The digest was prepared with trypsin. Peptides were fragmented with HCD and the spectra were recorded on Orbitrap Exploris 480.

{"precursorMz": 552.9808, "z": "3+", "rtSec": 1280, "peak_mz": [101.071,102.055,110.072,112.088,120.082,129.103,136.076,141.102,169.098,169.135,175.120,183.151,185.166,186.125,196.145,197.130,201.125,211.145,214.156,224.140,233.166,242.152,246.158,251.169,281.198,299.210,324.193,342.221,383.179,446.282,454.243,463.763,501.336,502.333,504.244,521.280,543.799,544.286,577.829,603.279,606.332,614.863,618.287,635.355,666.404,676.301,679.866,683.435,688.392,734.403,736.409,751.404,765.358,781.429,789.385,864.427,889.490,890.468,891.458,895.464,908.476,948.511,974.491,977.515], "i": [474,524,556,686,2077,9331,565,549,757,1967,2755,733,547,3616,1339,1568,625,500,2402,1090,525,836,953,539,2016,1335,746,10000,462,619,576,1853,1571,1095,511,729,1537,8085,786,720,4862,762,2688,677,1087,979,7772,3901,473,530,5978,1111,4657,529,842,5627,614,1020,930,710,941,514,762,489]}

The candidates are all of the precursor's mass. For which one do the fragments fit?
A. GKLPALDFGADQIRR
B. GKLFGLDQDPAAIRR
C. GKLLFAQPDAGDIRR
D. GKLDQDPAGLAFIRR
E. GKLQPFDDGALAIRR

The peptide is GKLFGLDQDPAAIRR (B).

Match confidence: 0.99
Interpreted peaks:
- 101.071: imm. Q
- 112.088: imm. R-NH3
- 120.082: imm. F
- 141.102: b3-H2O 2+
- 169.098: b2-NH3
- 175.120: y1
- 186.125: b2
- 281.198: b3-H2O
- 299.210: b3
- 342.221: y6 2+
- 446.282: b4
- 463.763: y8 2+
- 521.280: y9 2+
- 606.332: y11 2+
- 666.404: y6-NH3
- 679.866: y12 2+
- 683.435: y6
- 736.409: y13 2+
- 781.429: y7-NH3
- 974.491: b9
Probable second peptide in the scan: QIVFNEEAR (2+, m/z 553.29): b2 242.152, y2 246.158, y4 504.244, y5 618.287, y6 765.358, y7 864.427, y8 977.515